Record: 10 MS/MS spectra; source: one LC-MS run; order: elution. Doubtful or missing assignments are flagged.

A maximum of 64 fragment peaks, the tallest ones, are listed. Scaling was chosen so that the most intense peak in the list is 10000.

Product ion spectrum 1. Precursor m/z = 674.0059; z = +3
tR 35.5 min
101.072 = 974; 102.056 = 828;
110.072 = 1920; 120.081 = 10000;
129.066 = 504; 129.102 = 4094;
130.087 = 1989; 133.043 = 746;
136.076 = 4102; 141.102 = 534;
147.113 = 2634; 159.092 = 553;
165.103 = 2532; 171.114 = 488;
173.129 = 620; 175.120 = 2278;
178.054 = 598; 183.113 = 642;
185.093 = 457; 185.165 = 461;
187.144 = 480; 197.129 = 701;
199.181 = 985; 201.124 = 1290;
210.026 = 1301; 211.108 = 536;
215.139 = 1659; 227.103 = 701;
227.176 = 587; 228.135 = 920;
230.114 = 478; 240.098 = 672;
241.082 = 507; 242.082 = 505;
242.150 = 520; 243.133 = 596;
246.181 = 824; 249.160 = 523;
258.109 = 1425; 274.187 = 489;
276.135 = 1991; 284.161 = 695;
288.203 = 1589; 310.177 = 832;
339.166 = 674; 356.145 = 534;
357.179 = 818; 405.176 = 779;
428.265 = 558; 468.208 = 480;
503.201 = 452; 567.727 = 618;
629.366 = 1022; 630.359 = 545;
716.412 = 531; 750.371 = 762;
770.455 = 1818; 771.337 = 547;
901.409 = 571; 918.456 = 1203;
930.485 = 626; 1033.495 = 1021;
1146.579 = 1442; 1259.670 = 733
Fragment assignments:
| m/z | ion |
|---|---|
| 147.113 | y1 |
| 246.181 | y2 |
| 716.412 | y6 |
| 918.456 | y8 |
| 1033.495 | y9 |
| 1146.579 | y10 |
| 1259.670 | y11 |
| 276.135 | b2 |
| 405.176 | b3 |
| 129.102 | y1-18 |
| 130.087 | y1-17 |
| 339.166 | int QEV-18 |
| 357.179 | int QEV |
| 101.072 | imm. Q |
| 102.056 | imm. E |
| 120.081 | imm. F |
Proposed sequence: FQEVQEILDSDRGQEVK, 0.99

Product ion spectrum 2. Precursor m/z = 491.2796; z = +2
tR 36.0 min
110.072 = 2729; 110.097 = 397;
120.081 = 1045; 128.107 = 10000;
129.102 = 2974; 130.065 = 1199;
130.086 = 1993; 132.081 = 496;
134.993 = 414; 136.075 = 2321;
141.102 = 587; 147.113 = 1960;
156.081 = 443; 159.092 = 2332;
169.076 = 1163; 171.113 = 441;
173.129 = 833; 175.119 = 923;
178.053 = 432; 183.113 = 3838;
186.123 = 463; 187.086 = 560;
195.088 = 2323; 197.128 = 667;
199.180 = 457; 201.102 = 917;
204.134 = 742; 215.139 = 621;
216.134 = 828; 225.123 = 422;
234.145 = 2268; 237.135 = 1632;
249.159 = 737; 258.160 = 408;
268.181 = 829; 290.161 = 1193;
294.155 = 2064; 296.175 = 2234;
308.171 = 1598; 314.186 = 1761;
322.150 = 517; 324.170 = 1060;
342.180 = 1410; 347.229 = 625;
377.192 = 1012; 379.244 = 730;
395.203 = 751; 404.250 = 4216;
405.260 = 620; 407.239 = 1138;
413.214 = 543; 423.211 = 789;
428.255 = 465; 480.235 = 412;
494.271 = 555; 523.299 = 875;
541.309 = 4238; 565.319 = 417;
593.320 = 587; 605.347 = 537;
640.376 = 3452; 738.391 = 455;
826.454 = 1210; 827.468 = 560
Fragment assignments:
| m/z | ion |
|---|---|
| 147.113 | y1 |
| 234.145 | y2 |
| 347.229 | y3 |
| 404.250 | y4 |
| 541.309 | y5 |
| 640.376 | y6 |
| 826.454 | y7 |
| 342.180 | b2 |
| 129.102 | y1-18 |
| 130.086 | y1-17 |
| 216.134 | y2-18 |
| 523.299 | y5-18 |
| 324.170 | b2-18 |
| 128.107 | a1 |
| 314.186 | a2 |
| 171.113 | int GL |
| 195.088 | int HG |
| 237.135 | int VH |
| 294.155 | int VHG |
| 308.171 | int HGL |
| 395.203 | int HGLS |
| 407.239 | int VHGL |
| 423.211 | int WVH |
| 480.235 | int WVHG |
| 110.072 | imm. H |
| 159.092 | imm. W |
Proposed sequence: [Acetyl]-LWVHGLSK, 0.99

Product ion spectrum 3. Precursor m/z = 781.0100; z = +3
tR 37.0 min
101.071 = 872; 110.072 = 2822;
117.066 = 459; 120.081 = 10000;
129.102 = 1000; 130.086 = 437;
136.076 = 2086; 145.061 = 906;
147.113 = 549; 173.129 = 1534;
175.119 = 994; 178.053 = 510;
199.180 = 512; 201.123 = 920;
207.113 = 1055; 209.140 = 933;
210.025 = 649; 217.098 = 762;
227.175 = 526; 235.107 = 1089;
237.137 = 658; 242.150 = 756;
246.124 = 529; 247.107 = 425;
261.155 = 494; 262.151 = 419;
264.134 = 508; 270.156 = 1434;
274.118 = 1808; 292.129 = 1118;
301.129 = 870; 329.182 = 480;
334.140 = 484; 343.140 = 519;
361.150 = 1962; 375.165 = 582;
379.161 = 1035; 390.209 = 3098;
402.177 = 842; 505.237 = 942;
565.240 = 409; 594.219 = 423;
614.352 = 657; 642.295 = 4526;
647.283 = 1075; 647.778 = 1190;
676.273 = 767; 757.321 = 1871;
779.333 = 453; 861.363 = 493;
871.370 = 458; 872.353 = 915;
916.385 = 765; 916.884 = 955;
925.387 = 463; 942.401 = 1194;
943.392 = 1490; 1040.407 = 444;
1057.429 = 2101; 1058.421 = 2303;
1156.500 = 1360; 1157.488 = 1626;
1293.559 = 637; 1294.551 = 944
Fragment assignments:
| m/z | ion |
|---|---|
| 175.119 | y1 |
| 262.151 | y2 |
| 390.209 | y3 |
| 505.237 | y4 |
| 642.295 | y5 |
| 757.321 | y6 |
| 871.370 | y7 |
| 942.401 | y8 |
| 1057.429 | y9 |
| 1156.500 | y10 |
| 1293.559 | y11 |
| 647.283 | y11^2 |
| 779.333 | y13^2 |
| 925.387 | y15^2 |
| 145.061 | b2 |
| 292.129 | b3 |
| 379.161 | b4 |
| 1040.407 | y9-17 |
| 916.385 | y15-18^2 |
| 916.884 | y15-17^2 |
| 274.118 | b3-18 |
| 361.150 | b4-18 |
| 117.066 | a2 |
| 264.134 | a3 |
| 173.129 | int SI-28 |
| 201.123 | int SI |
| 207.113 | int SF-28 |
| 209.140 | int HV-28 |
| 217.098 | int SF-18 |
| 235.107 | int SF |
| 237.137 | int HV |
| 301.129 | int YH |
| 402.177 | int TYH |
| 565.240 | int YTYH |
| 101.071 | imm. Q |
| 110.072 | imm. H |
| 120.081 | imm. F |
| 136.076 | imm. Y |
Proposed sequence: GSFSIQ[Deamidated]YTYHVDANDHDQSR, 0.80; or GSFSIQYTYHVDAN[Deamidated]DHDQSR, 0.15
The doubt is over which residue is modified.

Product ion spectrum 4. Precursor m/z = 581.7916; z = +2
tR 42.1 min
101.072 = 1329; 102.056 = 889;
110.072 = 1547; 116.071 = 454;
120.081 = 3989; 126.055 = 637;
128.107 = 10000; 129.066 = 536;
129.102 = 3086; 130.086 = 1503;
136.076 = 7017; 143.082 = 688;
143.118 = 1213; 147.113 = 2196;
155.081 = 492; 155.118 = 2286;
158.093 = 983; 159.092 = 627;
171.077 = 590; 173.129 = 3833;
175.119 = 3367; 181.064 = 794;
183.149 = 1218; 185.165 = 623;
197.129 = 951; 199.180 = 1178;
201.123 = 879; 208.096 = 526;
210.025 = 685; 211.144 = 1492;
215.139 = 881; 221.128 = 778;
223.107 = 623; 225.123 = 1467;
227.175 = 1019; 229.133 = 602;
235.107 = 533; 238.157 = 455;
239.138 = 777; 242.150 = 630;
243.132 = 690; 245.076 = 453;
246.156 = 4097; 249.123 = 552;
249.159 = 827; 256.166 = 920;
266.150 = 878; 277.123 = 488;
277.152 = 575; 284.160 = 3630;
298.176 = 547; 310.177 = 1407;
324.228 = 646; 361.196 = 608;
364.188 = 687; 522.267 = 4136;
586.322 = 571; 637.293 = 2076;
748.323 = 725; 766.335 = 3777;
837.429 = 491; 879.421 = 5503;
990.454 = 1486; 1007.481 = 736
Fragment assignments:
| m/z | ion |
|---|---|
| 175.119 | y1 |
| 246.156 | y2 |
| 522.267 | y4 |
| 637.293 | y5 |
| 766.335 | y6 |
| 879.421 | y7 |
| 1007.481 | y8 |
| 284.160 | b2 |
| 158.093 | y1-17 |
| 748.323 | y6-18 |
| 990.454 | y8-17 |
| 266.150 | b2-18 |
| 128.107 | a1 |
| 256.166 | a2 |
| 215.139 | int IE-28 |
| 225.123 | int IE-18 |
| 242.150 | int QI |
| 243.132 | int IE |
| 245.076 | int ED |
| 101.072 | imm. Q |
| 102.056 | imm. E |
| 120.081 | imm. F |
Proposed sequence: [Acetyl]-LQIEDFEAR, 0.99

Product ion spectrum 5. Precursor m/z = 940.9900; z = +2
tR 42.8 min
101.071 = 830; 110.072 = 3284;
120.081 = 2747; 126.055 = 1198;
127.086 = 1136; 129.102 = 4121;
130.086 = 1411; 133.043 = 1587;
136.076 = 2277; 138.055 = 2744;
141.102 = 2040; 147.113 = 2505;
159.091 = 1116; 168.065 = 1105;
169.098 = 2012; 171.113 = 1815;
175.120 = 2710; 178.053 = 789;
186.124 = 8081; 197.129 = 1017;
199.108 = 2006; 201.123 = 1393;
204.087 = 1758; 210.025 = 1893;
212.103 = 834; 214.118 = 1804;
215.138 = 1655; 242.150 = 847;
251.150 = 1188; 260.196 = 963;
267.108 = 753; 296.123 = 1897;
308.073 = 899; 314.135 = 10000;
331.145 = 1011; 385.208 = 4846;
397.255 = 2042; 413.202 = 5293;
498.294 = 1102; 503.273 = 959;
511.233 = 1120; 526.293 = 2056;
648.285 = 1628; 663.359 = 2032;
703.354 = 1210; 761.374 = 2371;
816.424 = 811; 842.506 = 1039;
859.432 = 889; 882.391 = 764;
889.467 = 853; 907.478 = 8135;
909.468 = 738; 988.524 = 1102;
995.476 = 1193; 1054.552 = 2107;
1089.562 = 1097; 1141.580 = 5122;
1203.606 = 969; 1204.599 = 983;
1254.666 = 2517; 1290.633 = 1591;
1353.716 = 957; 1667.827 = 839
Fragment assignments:
| m/z | ion |
|---|---|
| 147.113 | y1 |
| 260.196 | y2 |
| 397.255 | y3 |
| 526.293 | y4 |
| 663.359 | y5 |
| 907.478 | y7 |
| 1054.552 | y8 |
| 1141.580 | y9 |
| 1254.666 | y10 |
| 1353.716 | y11 |
| 214.118 | b2 |
| 129.102 | y1-18 |
| 130.086 | y1-17 |
| 889.467 | y7-18 |
| 186.124 | a2 |
| 296.123 | int PTD-18 |
| 314.135 | int PTD |
| 413.202 | int VPTD |
| 511.233 | int PFHE |
| 648.285 | int PFHEH |
| 761.374 | int PFHEHL |
| 110.072 | imm. H |
| 120.081 | imm. F |
Proposed sequence: NVPTDVLSFPFHEHLK picked at isotope +1, 0.90

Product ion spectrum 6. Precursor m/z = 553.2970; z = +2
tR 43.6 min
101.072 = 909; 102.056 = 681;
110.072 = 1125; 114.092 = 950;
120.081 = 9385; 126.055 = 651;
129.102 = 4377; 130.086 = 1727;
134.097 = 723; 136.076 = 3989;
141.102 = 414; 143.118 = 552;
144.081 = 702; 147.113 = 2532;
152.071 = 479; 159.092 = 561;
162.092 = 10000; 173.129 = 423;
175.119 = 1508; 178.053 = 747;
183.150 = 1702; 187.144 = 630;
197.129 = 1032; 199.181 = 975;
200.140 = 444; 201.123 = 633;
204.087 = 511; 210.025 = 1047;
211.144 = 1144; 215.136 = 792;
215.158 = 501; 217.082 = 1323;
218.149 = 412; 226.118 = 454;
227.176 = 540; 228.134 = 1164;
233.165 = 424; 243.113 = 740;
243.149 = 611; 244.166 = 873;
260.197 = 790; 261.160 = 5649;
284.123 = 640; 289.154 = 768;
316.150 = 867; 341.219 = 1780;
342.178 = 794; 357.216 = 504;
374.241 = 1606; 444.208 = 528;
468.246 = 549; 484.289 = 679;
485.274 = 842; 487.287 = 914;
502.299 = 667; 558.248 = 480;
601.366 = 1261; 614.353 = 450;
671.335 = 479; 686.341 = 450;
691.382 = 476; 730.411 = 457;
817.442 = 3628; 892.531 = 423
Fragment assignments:
| m/z | ion |
|---|---|
| 147.113 | y1 |
| 260.197 | y2 |
| 374.241 | y3 |
| 502.299 | y4 |
| 601.366 | y5 |
| 730.411 | y6 |
| 817.442 | y7 |
| 289.154 | b2 |
| 129.102 | y1-18 |
| 130.086 | y1-17 |
| 357.216 | y3-17 |
| 484.289 | y4-18 |
| 485.274 | y4-17 |
| 162.092 | a1 |
| 261.160 | a2 |
| 200.140 | int VQ-28 |
| 217.082 | int SE |
| 228.134 | int VQ |
| 316.150 | int VSE |
| 342.178 | int VQN |
| 444.208 | int SEVQ |
| 101.072 | imm. Q |
| 102.056 | imm. E |
| 120.081 | imm. F |
Proposed sequence: [Acetyl]-FVSEVQNLK, 0.99

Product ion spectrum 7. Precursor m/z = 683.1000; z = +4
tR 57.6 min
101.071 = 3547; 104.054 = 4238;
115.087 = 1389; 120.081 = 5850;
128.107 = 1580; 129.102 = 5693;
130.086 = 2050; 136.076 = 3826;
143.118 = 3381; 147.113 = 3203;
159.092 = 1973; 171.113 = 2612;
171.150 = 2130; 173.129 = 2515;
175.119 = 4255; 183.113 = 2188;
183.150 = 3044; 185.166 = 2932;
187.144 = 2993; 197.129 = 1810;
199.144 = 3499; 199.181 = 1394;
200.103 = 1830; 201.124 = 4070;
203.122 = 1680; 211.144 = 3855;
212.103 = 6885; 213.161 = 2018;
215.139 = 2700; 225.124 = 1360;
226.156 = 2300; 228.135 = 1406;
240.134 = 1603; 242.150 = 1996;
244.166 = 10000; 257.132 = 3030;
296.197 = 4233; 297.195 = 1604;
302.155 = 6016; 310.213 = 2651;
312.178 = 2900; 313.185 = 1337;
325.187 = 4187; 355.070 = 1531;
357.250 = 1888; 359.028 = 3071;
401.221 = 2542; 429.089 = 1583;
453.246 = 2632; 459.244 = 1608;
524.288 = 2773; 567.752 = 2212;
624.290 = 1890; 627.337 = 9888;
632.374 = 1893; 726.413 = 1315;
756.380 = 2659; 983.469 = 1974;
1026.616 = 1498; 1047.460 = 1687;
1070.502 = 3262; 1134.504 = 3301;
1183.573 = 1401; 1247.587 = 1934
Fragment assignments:
| m/z | ion |
|---|---|
| 175.119 | y1 |
| 312.178 | y2 |
| 459.244 | y3 |
| 627.337 | y5 |
| 756.380 | y6 |
| 1047.460 | y9 |
| 1134.504 | y10 |
| 567.752 | y10^2 |
| 1247.587 | y11 |
| 624.290 | y11^2 |
| 171.113 | b2 |
| 302.155 | b3 |
| 401.221 | b4 |
| 257.132 | y4-17^2 |
| 983.469 | y9-64 |
| 1070.502 | y10-64 |
| 143.118 | a2 |
| 310.213 | int PIV |
| 104.054 | imm. M |
| 120.081 | imm. F |
Proposed sequence: GLMVITGSESPIVVVLSGSM[Oxidation]EPAFHR, 0.90

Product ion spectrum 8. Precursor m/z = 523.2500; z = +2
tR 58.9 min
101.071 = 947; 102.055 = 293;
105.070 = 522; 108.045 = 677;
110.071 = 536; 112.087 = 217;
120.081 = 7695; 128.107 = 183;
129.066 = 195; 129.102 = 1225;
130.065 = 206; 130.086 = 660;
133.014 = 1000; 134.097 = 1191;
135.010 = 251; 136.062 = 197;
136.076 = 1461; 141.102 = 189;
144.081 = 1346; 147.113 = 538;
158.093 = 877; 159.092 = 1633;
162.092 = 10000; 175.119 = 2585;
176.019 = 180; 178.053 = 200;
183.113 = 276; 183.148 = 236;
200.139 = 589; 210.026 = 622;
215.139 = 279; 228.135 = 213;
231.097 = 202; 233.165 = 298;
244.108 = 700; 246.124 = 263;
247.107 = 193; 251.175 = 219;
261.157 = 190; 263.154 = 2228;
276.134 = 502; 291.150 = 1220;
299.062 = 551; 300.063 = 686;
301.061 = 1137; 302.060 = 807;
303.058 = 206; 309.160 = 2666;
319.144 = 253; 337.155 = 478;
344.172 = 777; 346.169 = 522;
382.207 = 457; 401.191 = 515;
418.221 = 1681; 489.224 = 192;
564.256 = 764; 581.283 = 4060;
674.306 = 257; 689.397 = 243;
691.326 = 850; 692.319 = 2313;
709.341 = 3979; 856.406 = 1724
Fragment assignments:
| m/z | ion |
|---|---|
| 175.119 | y1 |
| 418.221 | y3 |
| 581.283 | y4 |
| 291.150 | y4^2 |
| 709.341 | y5 |
| 856.406 | y6 |
| 337.155 | b2 |
| 158.093 | y1-17 |
| 344.172 | y2-17 |
| 401.191 | y3-17 |
| 564.256 | y4-17 |
| 692.319 | y5-17 |
| 319.144 | b2-18 |
| 162.092 | a1 |
| 309.160 | a2 |
| 244.108 | int GW |
| 276.134 | int FQ |
| 101.071 | imm. Q |
| 112.087 | imm. R-17 |
| 120.081 | imm. F |
| 136.076 | imm. Y |
| 159.092 | imm. W |
Proposed sequence: [Acetyl]-FFQYGWR, 0.99

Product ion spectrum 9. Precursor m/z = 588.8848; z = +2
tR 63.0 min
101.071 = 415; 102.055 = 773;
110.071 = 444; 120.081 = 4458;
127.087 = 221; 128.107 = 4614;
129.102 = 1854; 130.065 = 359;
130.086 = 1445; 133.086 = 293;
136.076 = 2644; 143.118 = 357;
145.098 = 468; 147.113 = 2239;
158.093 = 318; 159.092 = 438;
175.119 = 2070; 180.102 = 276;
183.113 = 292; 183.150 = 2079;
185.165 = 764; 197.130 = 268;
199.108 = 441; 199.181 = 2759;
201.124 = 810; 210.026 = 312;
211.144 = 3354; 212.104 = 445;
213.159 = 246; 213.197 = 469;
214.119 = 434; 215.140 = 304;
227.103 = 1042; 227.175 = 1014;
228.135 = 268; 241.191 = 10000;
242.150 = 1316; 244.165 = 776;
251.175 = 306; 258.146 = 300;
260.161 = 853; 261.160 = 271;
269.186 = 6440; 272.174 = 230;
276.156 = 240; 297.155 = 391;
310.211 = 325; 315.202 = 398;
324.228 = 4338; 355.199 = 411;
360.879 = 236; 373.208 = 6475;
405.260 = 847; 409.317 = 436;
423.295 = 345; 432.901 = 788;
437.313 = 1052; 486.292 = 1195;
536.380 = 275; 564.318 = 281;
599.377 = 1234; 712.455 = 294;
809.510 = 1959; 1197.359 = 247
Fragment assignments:
| m/z | ion |
|---|---|
| 147.113 | y1 |
| 276.156 | y2 |
| 373.208 | y3 |
| 486.292 | y4 |
| 599.377 | y5 |
| 712.455 | y6 |
| 809.510 | y7 |
| 405.260 | y7^2 |
| 269.186 | b2 |
| 129.102 | y1-18 |
| 130.086 | y1-17 |
| 258.146 | y2-18 |
| 355.199 | y3-18 |
| 251.175 | b2-18 |
| 128.107 | a1 |
| 241.191 | a2 |
| 183.150 | int PI-28 |
| 185.165 | int LV-28 |
| 197.130 | int VP |
| 199.108 | int PE-28 |
| 199.181 | int IL-28 |
| 211.144 | int PI |
| 213.159 | int LV |
| 227.103 | int PE |
| 227.175 | int IL |
| 310.211 | int LVP |
| 324.228 | int PIL |
| 423.295 | int LVPI |
| 437.313 | int PILL |
| 102.055 | imm. E |
Proposed sequence: [Acetyl]-LLVPILLPEK, 0.99

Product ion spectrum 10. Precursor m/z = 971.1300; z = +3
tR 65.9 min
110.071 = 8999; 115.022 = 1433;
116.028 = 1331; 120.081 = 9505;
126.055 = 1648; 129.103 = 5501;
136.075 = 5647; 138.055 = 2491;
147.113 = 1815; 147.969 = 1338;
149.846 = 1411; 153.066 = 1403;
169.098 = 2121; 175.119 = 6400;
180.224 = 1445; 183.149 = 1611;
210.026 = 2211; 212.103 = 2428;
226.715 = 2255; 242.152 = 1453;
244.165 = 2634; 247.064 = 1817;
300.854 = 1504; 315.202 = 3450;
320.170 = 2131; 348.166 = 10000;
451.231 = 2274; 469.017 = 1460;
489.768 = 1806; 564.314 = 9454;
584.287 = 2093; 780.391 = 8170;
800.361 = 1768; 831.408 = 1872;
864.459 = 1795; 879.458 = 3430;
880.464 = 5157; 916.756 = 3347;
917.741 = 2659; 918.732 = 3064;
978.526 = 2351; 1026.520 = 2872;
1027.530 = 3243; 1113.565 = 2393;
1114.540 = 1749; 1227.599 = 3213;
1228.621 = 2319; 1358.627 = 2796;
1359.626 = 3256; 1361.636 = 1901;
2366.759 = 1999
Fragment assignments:
| m/z | ion |
|---|---|
| 175.119 | y1 |
| 451.231 | y3 |
| 564.314 | y4 |
| 780.391 | y6 |
| 879.458 | y7 |
| 1026.520 | y8 |
| 1113.565 | y9 |
| 1227.599 | y10 |
| 1358.627 | y11 |
| 348.166 | b3-17 |
| 831.408 | b8-17 |
| 110.071 | imm. H |
| 120.081 | imm. F |
| 880.464 | y7 iso1 |
| 1027.530 | y8 iso1 |
| 1359.626 | y11 iso1 |
Proposed sequence: QVHPDTGISSKAMSIMNSFVTDIFER picked at isotope +1, 0.45; or Q[Deamidated]VHPDTGISSKAMSIMNSFVTDIFER, 0.40
The 1 Da shift has two readings: isotope or deamidation.

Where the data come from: The sample derives from Homo sapiens. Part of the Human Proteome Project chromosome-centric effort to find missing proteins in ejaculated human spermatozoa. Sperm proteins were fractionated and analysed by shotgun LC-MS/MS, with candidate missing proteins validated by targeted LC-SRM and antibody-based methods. Sample conditions: material: ejaculated spermatozoa. Digestion enzyme: trypsin. Method used for fragmentation: HCD.